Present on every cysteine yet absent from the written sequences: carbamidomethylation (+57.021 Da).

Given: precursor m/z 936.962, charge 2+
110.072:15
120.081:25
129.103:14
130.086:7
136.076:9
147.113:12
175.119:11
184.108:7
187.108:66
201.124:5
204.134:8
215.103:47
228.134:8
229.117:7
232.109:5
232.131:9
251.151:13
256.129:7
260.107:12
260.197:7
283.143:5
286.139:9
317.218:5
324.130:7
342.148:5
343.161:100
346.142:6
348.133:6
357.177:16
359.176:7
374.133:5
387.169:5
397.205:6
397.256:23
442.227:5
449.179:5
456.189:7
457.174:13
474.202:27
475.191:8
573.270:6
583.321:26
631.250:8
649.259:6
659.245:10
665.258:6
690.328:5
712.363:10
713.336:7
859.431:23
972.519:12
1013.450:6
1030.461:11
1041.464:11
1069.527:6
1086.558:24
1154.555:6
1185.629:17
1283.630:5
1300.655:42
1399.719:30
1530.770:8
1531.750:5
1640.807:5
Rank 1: DVQMVDVNLFEGEHLK, probability 99%
Modifications: none
Theoretical neutral mass: 1871.9087 Da
Share of listed intensity explained: 74%
Bond coverage: 13 of 15
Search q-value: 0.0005
Measured neutral mass: 1871.909 Da
Residues the ladder does not order: D1-V2, G12-E13
Annotated peaks:
110.072:15 [imm(H)]
120.081:25 [imm(F)]
129.103:14 [y1-H2O]
130.086:7 [y1-NH3]
136.076:9 [?]
147.113:12 [y1]
175.119:11 [?]
184.108:7 [?]
187.108:66 [a2]
201.124:5 [?]
204.134:8 [?]
215.103:47 [b2]
228.134:8 [int(VQ)]
229.117:7 [?]
232.109:5 [?]
232.131:9 [?]
251.151:13 [int(HL)]
256.129:7 [?]
260.107:12 [int(QM)]
260.197:7 [y2]
283.143:5 [?]
286.139:9 [?]
317.218:5 [?]
324.130:7 [int(GEH)]
342.148:5 [?]
343.161:100 [b3]
346.142:6 [int(MVD)]
348.133:6 [?]
357.177:16 [?]
359.176:7 [int(VQM)]
374.133:5 [?]
387.169:5 [?]
397.205:6 [?]
397.256:23 [y3]
442.227:5 [int(DVNL)]
449.179:5 [?]
456.189:7 [b4-H2O]
457.174:13 [b4-NH3]
474.202:27 [b4]
475.191:8 [?]
573.270:6 [b5]
583.321:26 [y5]
631.250:8 [?]
649.259:6 [?]
659.245:10 [?]
665.258:6 [?]
690.328:5 [?]
712.363:10 [y6]
713.336:7 [?]
859.431:23 [y7]
972.519:12 [y8]
1013.450:6 [?]
1030.461:11 [?]
1041.464:11 [?]
1069.527:6 [y9-NH3]
1086.558:24 [y9]
1154.555:6 [?]
1185.629:17 [y10]
1283.630:5 [y11-NH3]
1300.655:42 [y11]
1399.719:30 [y12]
1530.770:8 [y13]
1531.750:5 [?]
1640.807:5 [y14-H2O]

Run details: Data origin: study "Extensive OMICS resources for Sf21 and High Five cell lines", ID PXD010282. Species listed for the study: Spodoptera frugiperda and Trichoplusia ni. Sample conditions: strain: Sf21; material: cells; extract: tryptic peptides, high pH reversed-phase prefractionated; method: MaxQuant Andromeda peak list, HCD FTMS. The protease here was trypsin. Where isotope peaks gave a fragment's charge, it was converted to its singly charged m/z.